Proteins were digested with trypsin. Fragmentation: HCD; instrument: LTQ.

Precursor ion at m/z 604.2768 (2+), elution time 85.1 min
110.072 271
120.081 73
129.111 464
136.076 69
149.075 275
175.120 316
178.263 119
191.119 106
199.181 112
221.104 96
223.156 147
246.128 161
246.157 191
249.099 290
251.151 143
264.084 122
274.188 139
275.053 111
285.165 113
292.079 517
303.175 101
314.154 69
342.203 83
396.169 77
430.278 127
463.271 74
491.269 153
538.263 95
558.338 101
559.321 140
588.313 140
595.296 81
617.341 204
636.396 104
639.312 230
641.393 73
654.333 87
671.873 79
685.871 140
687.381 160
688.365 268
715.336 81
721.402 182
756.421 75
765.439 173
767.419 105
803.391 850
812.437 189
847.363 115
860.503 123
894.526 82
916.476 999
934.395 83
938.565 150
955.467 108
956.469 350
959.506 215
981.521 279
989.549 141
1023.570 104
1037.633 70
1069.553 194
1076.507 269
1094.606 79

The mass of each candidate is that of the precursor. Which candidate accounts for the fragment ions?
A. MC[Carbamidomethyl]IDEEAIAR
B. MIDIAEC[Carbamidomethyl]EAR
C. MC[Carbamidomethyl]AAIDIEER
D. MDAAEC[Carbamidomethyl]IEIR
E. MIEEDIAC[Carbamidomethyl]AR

A.

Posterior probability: 0.99
Annotation:
- 175.120: y1
- 246.157: y2
- 264.084: a2
- 292.079: b2
- 430.278: y4
- 559.321: y5
- 688.365: y6
- 803.391: y7
- 916.476: y8
- 1076.507: y9